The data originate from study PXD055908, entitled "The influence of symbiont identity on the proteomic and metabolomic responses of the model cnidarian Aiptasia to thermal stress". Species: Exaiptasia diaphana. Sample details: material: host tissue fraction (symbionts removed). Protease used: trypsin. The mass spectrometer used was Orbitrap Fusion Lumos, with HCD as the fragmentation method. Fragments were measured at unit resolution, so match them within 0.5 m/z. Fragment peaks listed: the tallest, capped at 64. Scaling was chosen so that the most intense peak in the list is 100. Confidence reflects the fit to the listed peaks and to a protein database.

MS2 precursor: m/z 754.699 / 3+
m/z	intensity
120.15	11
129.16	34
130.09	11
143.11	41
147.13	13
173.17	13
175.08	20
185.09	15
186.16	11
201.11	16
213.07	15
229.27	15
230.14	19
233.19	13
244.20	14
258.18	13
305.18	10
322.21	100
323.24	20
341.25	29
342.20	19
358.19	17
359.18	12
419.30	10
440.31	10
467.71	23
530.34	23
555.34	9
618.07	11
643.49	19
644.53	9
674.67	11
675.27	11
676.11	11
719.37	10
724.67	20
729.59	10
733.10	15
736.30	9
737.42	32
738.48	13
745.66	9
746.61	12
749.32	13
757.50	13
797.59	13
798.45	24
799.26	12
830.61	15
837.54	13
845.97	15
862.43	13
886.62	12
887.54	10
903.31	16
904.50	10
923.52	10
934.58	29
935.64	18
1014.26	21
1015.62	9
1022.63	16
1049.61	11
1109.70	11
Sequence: QTEVDNQVNDANPH[Carbamidomethyl]IANIGR (90%)
Mods: carbamidomethylation on H14
Elemental formula: C92H148N32O35
Explained intensity: 30%
Cleavages seen: 10 of 19
Order not fixed by the main ion series: Q1-T2, E3-V4, D5-Q7, V8-N9, D10-N12, A16-N17, I18-G19
Peak assignments:
120.15	11	?
129.16	34	?
130.09	11	?
143.11	41	?
147.13	13	?
173.17	13	y3^2
175.08	20	y1
185.09	15	?
186.16	11	?
201.11	16	?
213.07	15	?
229.27	15	?
230.14	19	b2
233.19	13	?
244.20	14	?
258.18	13	?
305.18	10	?
322.21	100	y6^2
323.24	20	?
341.25	29	?
342.20	19	?
358.19	17	?
359.18	12	?
419.30	10	y7^2
440.31	10	?
467.71	23	?
530.34	23	y5
555.34	9	?
618.07	11	y11^2
643.49	19	y6
644.53	9	y6 13C
674.67	11	?
675.27	11	?
676.11	11	?
719.37	10	?
724.67	20	y13^2
729.59	10	?
733.10	15	?
736.30	9	?
737.42	32	?
738.48	13	?
745.66	9	?
746.61	12	?
749.32	13	?
757.50	13	?
797.59	13	?
798.45	24	?
799.26	12	?
830.61	15	?
837.54	13	y7
845.97	15	?
862.43	13	?
886.62	12	?
887.54	10	?
903.31	16	y16^2
904.50	10	?
923.52	10	?
934.58	29	y8
935.64	18	y8 13C
1014.26	21	?
1015.62	9	?
1022.63	16	?
1049.61	11	?
1109.70	11	?